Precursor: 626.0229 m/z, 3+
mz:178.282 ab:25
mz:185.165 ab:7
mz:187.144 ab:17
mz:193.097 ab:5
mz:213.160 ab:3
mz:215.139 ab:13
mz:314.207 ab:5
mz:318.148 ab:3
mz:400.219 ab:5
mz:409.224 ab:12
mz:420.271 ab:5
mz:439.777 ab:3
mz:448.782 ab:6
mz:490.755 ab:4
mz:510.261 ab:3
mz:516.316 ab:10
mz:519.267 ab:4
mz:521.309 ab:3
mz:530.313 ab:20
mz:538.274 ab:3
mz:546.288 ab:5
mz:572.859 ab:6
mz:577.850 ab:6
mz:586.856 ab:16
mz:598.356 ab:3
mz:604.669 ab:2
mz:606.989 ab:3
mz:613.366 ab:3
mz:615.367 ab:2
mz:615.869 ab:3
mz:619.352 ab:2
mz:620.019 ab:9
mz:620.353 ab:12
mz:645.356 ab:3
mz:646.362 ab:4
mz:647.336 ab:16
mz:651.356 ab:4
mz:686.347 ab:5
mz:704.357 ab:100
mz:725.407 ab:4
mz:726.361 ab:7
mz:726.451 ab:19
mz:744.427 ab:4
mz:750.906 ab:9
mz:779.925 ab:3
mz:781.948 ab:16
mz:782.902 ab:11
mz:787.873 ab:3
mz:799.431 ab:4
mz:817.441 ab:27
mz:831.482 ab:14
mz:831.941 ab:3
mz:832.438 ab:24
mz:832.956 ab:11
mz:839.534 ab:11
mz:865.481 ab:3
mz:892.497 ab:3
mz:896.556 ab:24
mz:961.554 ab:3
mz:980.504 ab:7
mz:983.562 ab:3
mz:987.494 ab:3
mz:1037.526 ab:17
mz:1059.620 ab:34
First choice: KLVGTGGLLGYLGTNDAVK
Conf.: 0.99
Mods: none
Molecular formula: C84H142N22O26
Calculated monoisotopic mass: 1875.0466 Da
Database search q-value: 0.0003
Taxon: Bacillus subtilis
Neutral mass: 1875.047 Da
Residues the ladder does not order: K1-G7, N15-V18
Identified fragments:
546.288: y5
647.336: y6
704.357: y7
817.441: y8
409.224: y8^2
980.504: y9
490.755: y9^2
1037.526: y10
519.267: y10^2
613.366: b7
726.451: b8
839.534: b9
420.271: b9^2
896.556: b10
448.782: b10^2
1059.620: b11
530.313: b11^2
586.856: b12^2
615.367: b13^2
865.481: b18^2
686.347: y7-18
799.431: y8-18
400.219: y8-18^2
510.261: y10-18^2
439.777: b10-18^2
521.309: b11-18^2
577.850: b12-18^2
620.019: parent-18^3
620.353: parent-17^3
185.165: internal-LV-28
213.160: internal-LV
615.869: b13^2 iso1

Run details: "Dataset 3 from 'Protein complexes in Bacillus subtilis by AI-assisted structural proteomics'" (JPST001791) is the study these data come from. Species: Bacillus subtilis subsp. subtilis str. 168. The proteins underwent trypsin digestion. Tandem mass spectra were obtained on Orbitrap Fusion Lumos.